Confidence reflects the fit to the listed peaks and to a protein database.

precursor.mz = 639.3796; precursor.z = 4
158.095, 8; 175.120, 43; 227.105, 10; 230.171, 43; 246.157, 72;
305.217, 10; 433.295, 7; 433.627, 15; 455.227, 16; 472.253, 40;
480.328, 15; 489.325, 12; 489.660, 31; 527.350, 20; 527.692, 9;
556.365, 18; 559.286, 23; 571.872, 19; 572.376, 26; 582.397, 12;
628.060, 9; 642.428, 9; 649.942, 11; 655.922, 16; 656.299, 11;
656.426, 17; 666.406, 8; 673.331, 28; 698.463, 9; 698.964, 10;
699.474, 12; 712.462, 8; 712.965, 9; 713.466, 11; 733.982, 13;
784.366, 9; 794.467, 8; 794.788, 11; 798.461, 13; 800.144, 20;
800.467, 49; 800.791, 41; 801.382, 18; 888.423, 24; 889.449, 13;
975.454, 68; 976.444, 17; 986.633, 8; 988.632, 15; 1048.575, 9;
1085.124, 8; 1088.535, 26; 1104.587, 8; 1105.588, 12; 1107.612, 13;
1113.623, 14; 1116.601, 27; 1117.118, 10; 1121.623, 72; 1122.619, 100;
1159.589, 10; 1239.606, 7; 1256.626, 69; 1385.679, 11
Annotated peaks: y1 +R (175.120) | y2 +A (246.157) | y4 +PE (472.253) | y5 +S (559.286) | y6 +N (673.331) | y7 +Q (801.382) | y8 +S (888.423) | y9 +S (975.454) | y10 +I (1088.535) | y11 +A (1159.589) | y12 +P (1256.626) | y13 +E (1385.679) | b3^2 +(tmtpro)-K(tmtpro)K(tmtpro)E (649.942) | b3^3 (433.627) | b4^2 +P (698.463) | b5^2 +A (733.982) | b5^3 (489.660) | b6^3 +I (527.350) | b7^3 +S (556.365) | b9^3 +SQ (628.060) | y1-17 (158.095) | y4-17 (455.227) | y6-17 (656.299) | y7-17 (784.366) | y12-17 (1239.606) | internal EP (227.105) | intact tag (305.217) | b4^2+i (698.964)
Putative peptide: (tmtpro)-K(tmtpro)K(tmtpro)EPAISSQNSPEAR
Chance of being right: 99%
Mods: a TMTpro tag on the N-terminus, a TMTpro tag on K1 and a TMTpro tag on K2
Elemental formula: C92[13C]21H191N25[15N]6O34
Monoisotopic mass: 2553.4696 Da
Explained intensity: 48%
Backbone bonds with an ion: 12 of 14
From protein: Transcription elongation factor A protein 1 (Tcea1, P10711)
Taxon: Mus musculus
Measured neutral mass: 2553.489 Da
Order not fixed by the main ion series: K1-K2, P12-E13

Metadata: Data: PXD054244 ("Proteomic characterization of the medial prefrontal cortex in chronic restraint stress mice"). The biological source of the sample is Mus musculus. Sample conditions: material: medial prefrontal cortex. Proteolytic enzyme: trypsin. Source instrument: Orbitrap Fusion Lumos.